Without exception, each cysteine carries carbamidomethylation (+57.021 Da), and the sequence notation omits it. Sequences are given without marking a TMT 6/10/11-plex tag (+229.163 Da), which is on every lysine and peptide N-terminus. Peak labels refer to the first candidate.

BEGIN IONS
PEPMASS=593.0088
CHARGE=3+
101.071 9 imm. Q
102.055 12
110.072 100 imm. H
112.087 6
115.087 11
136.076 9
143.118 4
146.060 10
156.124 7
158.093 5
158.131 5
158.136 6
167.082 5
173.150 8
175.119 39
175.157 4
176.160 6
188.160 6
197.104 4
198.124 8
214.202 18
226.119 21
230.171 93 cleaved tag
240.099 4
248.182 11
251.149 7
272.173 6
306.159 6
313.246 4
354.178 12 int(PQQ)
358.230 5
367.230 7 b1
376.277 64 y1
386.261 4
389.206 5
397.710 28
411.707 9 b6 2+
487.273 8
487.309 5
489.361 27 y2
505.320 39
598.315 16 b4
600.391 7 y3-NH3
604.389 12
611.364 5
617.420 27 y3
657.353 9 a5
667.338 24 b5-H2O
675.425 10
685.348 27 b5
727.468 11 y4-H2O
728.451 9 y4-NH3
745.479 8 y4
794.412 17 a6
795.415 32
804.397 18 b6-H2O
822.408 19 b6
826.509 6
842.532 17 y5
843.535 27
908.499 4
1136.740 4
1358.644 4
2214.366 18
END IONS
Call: HSGSSHLPQQLK
Chance of being right: 99%
Mods: only the fixed ones; Calculated mass: 1776.0048 Da; Intensity explained: 54%; Bond coverage: 9 of 11; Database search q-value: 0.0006; Taxon: Homo sapiens; Neutral mass: 1776.005 Da; Stretches of unproven order: S2-S4

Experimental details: The sample derives from Homo sapiens. The sample: strain: iPSC line with NKX2-1 GFP and SFTPC tdTomato reporters; material: iPSC-derived alveolar epithelial type 2 cells; genotype: doxycycline-inducible KRAS G12D in AAVS1; extract: whole proteome; tmt mix: doxycycline vs vehicle. Proteins were subjected to digestion with trypsin. MS/MS acquired on Q Exactive HF-X. Charge deconvolution was applied to those fragments whose charge was readable.